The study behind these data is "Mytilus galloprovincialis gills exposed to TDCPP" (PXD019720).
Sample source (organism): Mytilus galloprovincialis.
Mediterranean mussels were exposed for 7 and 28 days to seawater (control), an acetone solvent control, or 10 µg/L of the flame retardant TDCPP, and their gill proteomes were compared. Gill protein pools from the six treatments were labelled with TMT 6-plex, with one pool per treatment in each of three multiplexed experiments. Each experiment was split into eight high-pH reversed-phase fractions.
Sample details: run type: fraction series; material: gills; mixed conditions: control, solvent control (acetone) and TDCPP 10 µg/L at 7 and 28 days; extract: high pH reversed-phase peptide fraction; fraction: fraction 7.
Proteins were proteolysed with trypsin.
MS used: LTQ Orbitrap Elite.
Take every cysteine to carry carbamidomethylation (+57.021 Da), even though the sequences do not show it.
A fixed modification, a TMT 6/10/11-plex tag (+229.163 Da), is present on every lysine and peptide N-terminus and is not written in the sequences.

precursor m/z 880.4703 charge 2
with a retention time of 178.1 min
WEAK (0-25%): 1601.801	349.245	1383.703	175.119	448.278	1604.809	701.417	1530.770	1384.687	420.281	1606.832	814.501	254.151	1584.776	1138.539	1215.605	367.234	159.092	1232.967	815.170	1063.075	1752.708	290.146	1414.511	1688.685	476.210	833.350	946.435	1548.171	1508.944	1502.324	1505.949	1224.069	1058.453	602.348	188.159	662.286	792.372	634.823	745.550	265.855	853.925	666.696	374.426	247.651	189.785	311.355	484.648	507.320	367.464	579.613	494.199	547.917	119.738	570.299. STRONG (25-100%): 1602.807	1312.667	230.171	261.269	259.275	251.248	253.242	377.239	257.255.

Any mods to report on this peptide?
No, none.

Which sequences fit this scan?
FAPGVLIGNWGEDR (almost certain)

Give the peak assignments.
immonium W = 159.092, y1 = 175.119, whole tag = 230.171, int. PGV = 254.151, y2 = 290.146, a1 = 349.245, int. PGVL = 367.234, b1 = 377.239, a2 = 420.281, b2 = 448.278, y4 = 476.210, b4 = 602.348, y5 = 662.286, b5 = 701.417, b6 = 814.501, y7 = 833.350, y8 = 946.435, y11 = 1215.605, y12 = 1312.667, y13 = 1383.703

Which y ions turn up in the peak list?
y1, y2, y4, y5, y7, y8, y11, y12 and y13.

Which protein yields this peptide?
Uncharacterized protein (MGAL_10B021315, A0A8B6DQ74), residues 20 to 33.

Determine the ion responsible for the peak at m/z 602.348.
The signal at m/z 602.348 is annotated b4: the first 4 residues (FAPG), charge 1+.

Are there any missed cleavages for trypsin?
Count: 0.